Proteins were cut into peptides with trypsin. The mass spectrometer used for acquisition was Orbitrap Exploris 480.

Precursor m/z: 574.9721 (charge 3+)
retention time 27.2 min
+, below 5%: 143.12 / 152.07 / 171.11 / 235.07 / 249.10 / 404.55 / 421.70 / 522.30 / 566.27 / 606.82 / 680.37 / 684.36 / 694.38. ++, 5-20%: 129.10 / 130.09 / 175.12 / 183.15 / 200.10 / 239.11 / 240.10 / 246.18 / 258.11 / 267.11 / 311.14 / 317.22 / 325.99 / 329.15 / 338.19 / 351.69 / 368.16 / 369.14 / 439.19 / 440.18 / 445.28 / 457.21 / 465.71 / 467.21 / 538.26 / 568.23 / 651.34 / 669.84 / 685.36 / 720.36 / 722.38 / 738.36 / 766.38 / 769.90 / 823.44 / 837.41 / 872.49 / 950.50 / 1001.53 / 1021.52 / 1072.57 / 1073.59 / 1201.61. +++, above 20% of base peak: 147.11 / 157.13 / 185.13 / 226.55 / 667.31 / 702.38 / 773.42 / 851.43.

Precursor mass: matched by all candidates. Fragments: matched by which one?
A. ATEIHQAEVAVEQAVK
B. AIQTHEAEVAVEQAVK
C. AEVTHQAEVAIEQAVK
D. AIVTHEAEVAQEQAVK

Candidate D: AIVTHEAEVAQEQAVK. The matched b and y ions number 4 for A, 6 for B, 5 for C and 21 for D.

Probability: 99%
Peak assignments:
* 157.13 = a2
* 851.43 = b8
* 773.42 = y7
* 147.11 = y1
* 185.13 = b2
* 702.38 = y6
* 950.50 = b9
* 685.36 = y6-NH3
* 200.10 = internal-AQ
* 722.38 = b7
* 669.84 = y12++
* 651.34 = b6
* 239.11 = internal-TH
* 130.09 = y1-NH3
* 1201.61 = y11
* 1072.57 = y10
* 246.18 = y2
* 129.10 = y1-H2O
* 872.49 = y8
* 317.22 = y3
* 329.15 = internal-AQE
* 368.16 = internal-THE
* 258.11 = internal-QE
* 1001.53 = y9
* 338.19 = internal-VTH
* 439.19 = internal-THEA
* 445.28 = y4
* 769.90 = y14++
* 267.11 = internal-HE
* 351.69 = y6++
* 823.44 = a8
* 240.10 = internal-QE-H2O
* 311.14 = internal-AQE-H2O
* 457.21 = internal-AQEQ
* 1021.52 = b10
* 720.36 = y13++
* 684.36 = y6-H2O
* 143.12 = internal-VA-CO
* 522.30 = b5
* 171.11 = internal-VA
* 249.10 = internal-HE-H2O